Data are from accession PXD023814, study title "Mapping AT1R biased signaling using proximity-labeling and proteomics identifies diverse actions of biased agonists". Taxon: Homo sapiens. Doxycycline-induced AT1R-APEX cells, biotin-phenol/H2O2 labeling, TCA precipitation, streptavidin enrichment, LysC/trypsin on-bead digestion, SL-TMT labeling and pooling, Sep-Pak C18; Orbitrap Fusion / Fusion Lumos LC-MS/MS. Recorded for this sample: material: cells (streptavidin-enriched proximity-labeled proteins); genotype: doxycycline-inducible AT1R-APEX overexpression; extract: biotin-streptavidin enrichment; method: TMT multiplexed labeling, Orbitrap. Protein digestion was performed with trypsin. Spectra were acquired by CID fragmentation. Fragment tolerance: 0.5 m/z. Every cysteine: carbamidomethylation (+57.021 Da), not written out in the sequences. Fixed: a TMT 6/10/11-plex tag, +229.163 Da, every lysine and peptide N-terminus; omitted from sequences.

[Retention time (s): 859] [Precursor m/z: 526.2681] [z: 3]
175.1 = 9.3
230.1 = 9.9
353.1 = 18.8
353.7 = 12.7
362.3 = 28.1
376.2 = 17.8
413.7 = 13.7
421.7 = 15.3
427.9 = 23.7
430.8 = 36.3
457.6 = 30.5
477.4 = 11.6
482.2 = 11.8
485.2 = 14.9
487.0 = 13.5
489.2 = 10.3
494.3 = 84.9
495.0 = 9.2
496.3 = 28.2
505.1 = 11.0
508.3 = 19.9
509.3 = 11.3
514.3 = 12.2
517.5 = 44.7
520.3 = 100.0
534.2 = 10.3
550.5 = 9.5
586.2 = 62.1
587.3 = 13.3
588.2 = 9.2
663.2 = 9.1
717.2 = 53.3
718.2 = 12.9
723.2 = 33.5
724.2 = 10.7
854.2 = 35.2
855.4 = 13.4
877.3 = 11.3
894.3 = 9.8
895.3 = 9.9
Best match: VCVEHHTFYR
Confidence: 0.99
Not ruled out: -
Theoretical neutral mass: 1575.7819 Da
Error: +0.3 ppm
Matched intensity: 56%
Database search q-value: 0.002
Protein: Band 4.1-like protein 2 (EPB41L2, O43491)
Neutral mass: 1575.782 Da
Order not fixed by the main ion series: V1-C2, F8-Y9
Fragment annotation: 520.3 [precursor-H2O+++]; 586.2 [y4+]; 717.2 [b4+]; 430.8 [y6++]; 854.2 [b5+]; 723.2 [y5+]; 496.3 [b6++]; 362.3 [y5++]; 427.9 [b5++]; 421.7 [y6-H2O++]; 485.2 [y3+]; 855.4 [b5+ iso1]; 587.3 [y4+ iso1]; 718.2 [b4+ iso1]; 724.2 [y5+ iso1]; 489.2 [b2+]; 175.1 [y1+]; 495.0 [y7++]